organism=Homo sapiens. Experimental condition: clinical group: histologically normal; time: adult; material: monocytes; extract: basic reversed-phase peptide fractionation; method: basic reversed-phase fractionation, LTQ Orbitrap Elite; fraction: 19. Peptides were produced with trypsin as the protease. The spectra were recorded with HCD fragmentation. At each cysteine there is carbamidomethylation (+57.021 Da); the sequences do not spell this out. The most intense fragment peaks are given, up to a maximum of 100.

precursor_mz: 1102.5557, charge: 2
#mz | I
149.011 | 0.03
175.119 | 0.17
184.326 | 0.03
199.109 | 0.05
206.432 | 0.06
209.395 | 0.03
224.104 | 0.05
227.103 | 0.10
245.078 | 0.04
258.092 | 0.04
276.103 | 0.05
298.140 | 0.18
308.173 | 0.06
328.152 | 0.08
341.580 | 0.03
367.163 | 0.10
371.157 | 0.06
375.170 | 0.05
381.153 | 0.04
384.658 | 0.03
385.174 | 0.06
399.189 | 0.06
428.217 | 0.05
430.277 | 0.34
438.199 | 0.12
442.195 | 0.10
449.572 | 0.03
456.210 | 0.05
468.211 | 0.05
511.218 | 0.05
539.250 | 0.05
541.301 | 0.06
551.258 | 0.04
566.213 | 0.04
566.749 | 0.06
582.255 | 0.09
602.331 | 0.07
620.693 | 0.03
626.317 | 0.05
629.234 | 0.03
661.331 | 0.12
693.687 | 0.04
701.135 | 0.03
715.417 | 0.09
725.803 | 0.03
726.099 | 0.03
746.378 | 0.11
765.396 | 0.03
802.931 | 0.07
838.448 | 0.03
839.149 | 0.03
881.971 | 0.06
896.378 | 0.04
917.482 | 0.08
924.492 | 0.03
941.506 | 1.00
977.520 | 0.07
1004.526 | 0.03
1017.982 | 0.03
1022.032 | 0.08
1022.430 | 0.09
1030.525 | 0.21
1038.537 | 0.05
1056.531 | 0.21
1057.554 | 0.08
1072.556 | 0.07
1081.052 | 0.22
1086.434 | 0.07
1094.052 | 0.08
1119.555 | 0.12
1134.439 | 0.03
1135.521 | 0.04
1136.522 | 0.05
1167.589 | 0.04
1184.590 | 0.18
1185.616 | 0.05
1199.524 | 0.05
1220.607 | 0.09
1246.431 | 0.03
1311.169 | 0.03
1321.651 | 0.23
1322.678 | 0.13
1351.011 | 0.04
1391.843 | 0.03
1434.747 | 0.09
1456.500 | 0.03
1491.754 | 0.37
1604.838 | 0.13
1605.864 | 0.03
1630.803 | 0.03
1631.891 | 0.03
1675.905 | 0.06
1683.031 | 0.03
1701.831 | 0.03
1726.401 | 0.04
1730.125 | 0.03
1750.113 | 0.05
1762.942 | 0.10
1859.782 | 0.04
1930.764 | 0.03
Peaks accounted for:
mz,ion
175.119,y1 +R
430.277,y4 +AAL
602.331,y6 +GD
715.417,y7 +L
941.506,y9 +PE
1056.531,y10 +D
1184.590,y11 +Q
1321.651,y12 +H
661.331,y12++
1434.747,y13 +L
1491.754,y14 +G
746.378,y14++
1604.838,y15 +I
802.931,y15++
1675.905,y16 +A
838.448,y16++
1762.942,y17 +S
881.971,y17++
917.482,y18++ +A
1030.525,y20++ +PE
371.157,b3 +(carb)-TPE
442.195,b4 +A
924.492,y9-NH3
1038.537,y10-H2O
224.104,b2-H2O
511.218,b5-H2O
582.255,b6-H2O
1094.052,precursor-NH3++
199.109,internal PE-CO
227.103,internal PE
298.140,internal PEA
308.173,internal GLH
381.153,internal HQD
385.174,internal PEAS
456.210,internal PEASA
Likeliest peptide: (carb)-TPEASAIGLHQDPELGDAALR
Confidence: very high
PTMs: carbamylation on the N-terminus; Elemental formula: C93H150N28O34; Backbone bonds with an ion: 15 of 20; Protein match: Phosphatidylinositol-3,5-bisphosphate 3-phosphatase MTMR3 (MTMR3, Q13615); Protein positions: 731-751; Order not fixed by the main ion series: P2-E3, P13-E14, G16-D17, A18-L20